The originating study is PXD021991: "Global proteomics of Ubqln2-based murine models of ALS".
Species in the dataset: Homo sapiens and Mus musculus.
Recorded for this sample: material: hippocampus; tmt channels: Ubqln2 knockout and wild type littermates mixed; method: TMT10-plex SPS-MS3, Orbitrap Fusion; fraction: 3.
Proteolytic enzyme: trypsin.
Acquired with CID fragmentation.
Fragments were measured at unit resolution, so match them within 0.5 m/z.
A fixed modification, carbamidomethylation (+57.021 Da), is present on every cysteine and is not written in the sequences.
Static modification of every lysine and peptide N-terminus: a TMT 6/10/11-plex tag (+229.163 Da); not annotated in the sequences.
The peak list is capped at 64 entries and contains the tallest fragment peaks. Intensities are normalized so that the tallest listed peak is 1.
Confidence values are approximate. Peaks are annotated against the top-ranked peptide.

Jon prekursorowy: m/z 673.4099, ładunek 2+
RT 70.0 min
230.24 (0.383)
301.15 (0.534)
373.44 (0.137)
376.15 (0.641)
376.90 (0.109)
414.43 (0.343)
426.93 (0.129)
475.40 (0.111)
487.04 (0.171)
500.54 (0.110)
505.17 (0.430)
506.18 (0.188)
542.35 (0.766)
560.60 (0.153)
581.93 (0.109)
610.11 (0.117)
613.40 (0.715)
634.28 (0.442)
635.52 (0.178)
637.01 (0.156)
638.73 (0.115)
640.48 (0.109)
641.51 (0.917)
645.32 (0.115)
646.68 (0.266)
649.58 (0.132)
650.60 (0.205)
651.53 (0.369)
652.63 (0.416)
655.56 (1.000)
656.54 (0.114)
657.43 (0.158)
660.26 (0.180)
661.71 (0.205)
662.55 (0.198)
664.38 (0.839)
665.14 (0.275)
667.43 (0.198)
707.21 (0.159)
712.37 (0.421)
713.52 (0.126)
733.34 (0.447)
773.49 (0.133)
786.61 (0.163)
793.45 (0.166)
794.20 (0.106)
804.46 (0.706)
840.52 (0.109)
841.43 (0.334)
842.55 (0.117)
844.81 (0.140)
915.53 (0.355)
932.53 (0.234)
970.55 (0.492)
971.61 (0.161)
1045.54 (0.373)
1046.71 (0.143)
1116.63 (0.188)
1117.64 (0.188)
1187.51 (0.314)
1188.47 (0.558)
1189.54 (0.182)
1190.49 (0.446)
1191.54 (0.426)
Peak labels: y(1) +K at 376.15 | y(2) +E at 505.17 | y(3) +E at 634.28 | y(4) +V at 733.34 | y(5) +A at 804.46 | y(6) +Q at 932.53 | b(2) +IA at 414.43 | b(3) +Q at 542.35 | b(4) +A at 613.40 | b(5) +V at 712.37 | b(6) +E at 841.43 | b(7) +E at 970.55 | prec-H2O(2+) at 664.38 | y(2) M+1 at 506.18 | b(5) M+1 at 713.52 | b(6) M+1 at 842.55 | b(7) M+1 at 971.61
Match: IAQAVEEK (0.85); AIQAVEEK (0.10)
The peaks leave doubt about the order of one residue pair.
Elemental formula: C54[13C]8H106N12[15N]2O18
Error: +2.5 ppm
Backbone bonds with an ion: 6 of 7
Species: Mus musculus
Precursor neutral mass: 1344.805 Da
Order not shown by the fragments: I1-A2